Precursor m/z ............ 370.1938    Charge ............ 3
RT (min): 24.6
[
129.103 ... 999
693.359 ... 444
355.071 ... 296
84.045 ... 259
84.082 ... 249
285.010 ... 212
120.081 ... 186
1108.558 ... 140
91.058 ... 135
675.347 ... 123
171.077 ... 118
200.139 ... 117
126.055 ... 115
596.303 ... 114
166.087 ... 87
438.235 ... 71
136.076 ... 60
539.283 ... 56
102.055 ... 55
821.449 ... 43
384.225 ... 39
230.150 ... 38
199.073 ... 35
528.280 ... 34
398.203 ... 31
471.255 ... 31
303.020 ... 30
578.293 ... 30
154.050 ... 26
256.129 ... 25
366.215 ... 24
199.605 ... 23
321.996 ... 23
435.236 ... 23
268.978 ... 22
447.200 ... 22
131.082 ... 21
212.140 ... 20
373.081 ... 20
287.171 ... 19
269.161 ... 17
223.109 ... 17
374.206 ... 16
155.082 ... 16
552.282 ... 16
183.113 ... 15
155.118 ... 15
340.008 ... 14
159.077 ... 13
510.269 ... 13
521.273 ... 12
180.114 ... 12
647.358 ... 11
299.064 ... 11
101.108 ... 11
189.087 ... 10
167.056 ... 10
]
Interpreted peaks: {"y1": 166.09, "y2": 223.11, "y4": 438.24, "y5": 539.28, "y6": 596.30, "y7": 693.36, "y8": 821.45, "y5-H2O": 521.27, "y6-H2O": 578.29, "y7-H2O": 675.35, "b2-H2O": 199.07, "b4-H2O": 398.20, "b4-H2O(2+)": 199.61, "b6-H2O": 552.28, "a1": 102.06, "a2": 189.09, "precursor": 1108.56, "int PGT": 256.13, "int SAK-H2O": 269.16, "int SAK": 287.17, "int GTKS": 374.21, "int SAKP": 384.23, "int PGTKS": 471.26, "int PGTKSG": 528.28, "imm E-H2O": 84.05, "imm K-NH3": 84.08, "imm K": 101.11, "imm F": 120.08}
Peptide matches:
  ESAKPGTKSGF (confident)
Modifications: none; Protein: Nuclear pore complex protein Nup153 (NUP153, P49790); Residues: 875-885

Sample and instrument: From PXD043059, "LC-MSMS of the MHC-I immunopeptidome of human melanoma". The analysed material came from Homo sapiens. Experimental condition: extract: MHC class I immunoprecipitated peptides. No protease was added before measurement. Source instrument: orbitrap.